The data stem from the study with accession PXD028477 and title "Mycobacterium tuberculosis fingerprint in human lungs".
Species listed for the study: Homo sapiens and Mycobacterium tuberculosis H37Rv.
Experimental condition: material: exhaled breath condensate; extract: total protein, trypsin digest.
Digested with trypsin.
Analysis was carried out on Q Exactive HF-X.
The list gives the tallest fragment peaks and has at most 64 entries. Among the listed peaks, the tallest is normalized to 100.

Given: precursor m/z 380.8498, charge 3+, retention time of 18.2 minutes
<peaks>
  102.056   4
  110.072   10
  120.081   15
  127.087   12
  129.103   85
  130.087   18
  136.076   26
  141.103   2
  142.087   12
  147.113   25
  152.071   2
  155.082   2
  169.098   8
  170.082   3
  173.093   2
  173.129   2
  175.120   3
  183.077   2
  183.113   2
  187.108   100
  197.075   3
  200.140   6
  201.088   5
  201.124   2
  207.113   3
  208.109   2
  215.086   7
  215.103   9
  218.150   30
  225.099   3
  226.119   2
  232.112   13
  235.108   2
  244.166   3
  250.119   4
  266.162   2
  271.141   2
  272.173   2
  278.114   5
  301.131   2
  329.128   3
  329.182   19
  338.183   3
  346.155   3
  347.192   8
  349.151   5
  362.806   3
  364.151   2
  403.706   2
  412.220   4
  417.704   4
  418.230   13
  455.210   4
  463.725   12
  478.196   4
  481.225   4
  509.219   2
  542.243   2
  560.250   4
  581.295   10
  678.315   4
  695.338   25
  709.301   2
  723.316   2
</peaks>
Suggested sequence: DVCKNYAEAK
Confidence: 99%
Monoisotopic mass: 1139.5281 Da
Explained intensity: 80%
Bonds covered: 8 of 9
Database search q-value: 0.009
From protein: Albumin (ALB, P02768)
Location: 338-347
Taxon: Homo sapiens
Observed mass: 1139.528 Da
Order taken from the database: D1-V2
Annotated peaks: 187.108 = a_2, 129.103 = y_1-H2O, 218.150 = y_2, 136.076 = immonium Y, 695.338 = y_6, 147.113 = y_1, 329.182 = y_3-H2O, 130.087 = y_1-NH3, 232.112 = int CK, 418.230 = y_4, 463.725 = y_8++, 581.295 = y_5, 215.103 = b_2, 347.192 = y_3, 200.140 = y_2-H2O, 278.114 = int NY, 349.151 = int NYA, 201.088 = int AE, 455.210 = y_8-NH3++, 678.315 = y_6-NH3, 478.196 = int NYAE, 412.220 = y_7++, 250.119 = int NY-CO, 560.250 = b_5, 102.056 = immonium E, 346.155 = int CKN, 207.113 = int YA-CO, 542.243 = b_5-H2O, 364.151 = int YAE, 235.108 = int YA, 403.706 = y_7-NH3++, 173.093 = int AE-CO, 723.316 = b_6, 183.077 = int AE-H2O, 509.219 = int CKNY, 201.124 = y_2-NH3